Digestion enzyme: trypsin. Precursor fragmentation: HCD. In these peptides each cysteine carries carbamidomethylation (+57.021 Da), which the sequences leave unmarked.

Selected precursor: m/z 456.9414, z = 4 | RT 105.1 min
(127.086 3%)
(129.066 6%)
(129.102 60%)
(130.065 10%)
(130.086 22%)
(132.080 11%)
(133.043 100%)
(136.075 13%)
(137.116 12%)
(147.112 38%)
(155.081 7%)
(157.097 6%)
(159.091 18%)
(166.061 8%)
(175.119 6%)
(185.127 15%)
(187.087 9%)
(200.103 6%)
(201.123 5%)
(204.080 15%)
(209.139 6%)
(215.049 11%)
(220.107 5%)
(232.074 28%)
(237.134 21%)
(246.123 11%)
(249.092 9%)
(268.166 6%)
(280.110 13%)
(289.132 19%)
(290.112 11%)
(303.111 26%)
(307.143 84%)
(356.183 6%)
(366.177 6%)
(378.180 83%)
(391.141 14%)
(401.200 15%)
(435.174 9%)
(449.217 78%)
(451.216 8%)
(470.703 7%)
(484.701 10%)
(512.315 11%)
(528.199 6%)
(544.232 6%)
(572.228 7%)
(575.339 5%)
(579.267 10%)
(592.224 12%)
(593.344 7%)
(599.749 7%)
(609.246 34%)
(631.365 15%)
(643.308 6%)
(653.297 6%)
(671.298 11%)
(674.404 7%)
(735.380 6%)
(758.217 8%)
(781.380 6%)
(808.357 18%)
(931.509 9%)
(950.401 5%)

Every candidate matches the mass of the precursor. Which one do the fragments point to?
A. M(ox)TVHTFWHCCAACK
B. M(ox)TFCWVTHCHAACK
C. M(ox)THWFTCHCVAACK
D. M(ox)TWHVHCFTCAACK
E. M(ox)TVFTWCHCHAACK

The answer is M(ox)TWHVHCFTCAACK, option D. Matched b and y ion counts: 6 for A, 5 for B, 6 for C, 11 for D and 5 for E.

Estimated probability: 99%
Fragment annotation: 133.043: imm(C(cam)) | 307.143: y2 | 378.180: y3 | 449.217: y4 | 129.102: y1-H2O | 147.112: y1 | 609.246: y5 | 232.074: internal CA | 303.111: internal CAA | 130.086: y1-NH3 | 237.134: internal HV | 289.132: y2-H2O | 159.091: imm(W) | 808.357: b6 | 204.080: internal CA-CO | 592.224: y5-NH3 | 290.112: y2-NH3 | 671.298: b5 | 484.701: b7++ | 435.174: b3 | 249.092: b2 | 572.228: b4 | 599.749: b9-H2O++ | 544.232: a4 | 209.139: internal HV-CO